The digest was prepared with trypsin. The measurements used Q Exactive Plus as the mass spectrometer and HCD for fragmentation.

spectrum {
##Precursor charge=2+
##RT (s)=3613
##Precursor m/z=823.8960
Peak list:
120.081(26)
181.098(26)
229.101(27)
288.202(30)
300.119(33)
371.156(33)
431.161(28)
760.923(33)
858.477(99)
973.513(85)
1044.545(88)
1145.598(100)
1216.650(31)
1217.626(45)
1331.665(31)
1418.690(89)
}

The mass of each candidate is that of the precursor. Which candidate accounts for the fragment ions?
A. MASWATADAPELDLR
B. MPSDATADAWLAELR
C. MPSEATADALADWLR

B fits best.

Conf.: 0.99
Matched peaks: y2 288.202; y7 858.477; y8 973.513; y9 1044.545; y10 1145.598; y11 1216.650; y12 1331.665; y13 1418.690; b2 229.101; b4 431.161; internal-PSD 300.119; internal-PSDA 371.156